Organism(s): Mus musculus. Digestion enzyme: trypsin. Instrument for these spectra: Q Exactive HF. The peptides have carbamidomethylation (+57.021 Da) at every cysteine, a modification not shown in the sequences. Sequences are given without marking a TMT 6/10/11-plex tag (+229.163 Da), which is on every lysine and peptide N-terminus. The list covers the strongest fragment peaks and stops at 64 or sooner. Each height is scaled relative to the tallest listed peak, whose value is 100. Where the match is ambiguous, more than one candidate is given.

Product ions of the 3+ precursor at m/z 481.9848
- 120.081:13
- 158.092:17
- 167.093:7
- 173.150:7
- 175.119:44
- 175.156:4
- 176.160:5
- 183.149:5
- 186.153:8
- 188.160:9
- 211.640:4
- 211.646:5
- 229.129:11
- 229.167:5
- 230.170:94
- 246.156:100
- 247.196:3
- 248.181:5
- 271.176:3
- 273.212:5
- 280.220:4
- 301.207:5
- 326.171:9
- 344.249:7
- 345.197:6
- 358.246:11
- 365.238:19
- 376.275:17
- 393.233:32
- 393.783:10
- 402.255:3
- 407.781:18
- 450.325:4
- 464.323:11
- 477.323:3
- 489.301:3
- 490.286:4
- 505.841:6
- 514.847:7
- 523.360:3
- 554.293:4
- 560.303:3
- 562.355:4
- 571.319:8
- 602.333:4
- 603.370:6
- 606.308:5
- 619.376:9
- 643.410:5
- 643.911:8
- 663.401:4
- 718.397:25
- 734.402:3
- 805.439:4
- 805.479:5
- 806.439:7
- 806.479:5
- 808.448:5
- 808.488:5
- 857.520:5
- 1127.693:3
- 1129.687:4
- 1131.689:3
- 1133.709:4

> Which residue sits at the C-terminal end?
Arginine [R].

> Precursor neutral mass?
1442.933 Da, from (m/z − 1.00728) × 3.

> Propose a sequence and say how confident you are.
KGAVITQIR
Chance of being right: 0.99
Other possibilities: none in contention

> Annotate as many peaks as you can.
158.09 -> y_1-NH3, 175.12 -> y_1, 230.17 -> intact tag, 271.18 -> y_2-NH3, 358.25 -> b_3++, 365.24 -> y_6++, 407.78 -> b_4++, 464.32 -> b_5++, 505.84 -> b_6-H2O++, 514.85 -> b_6++, 857.52 -> y_8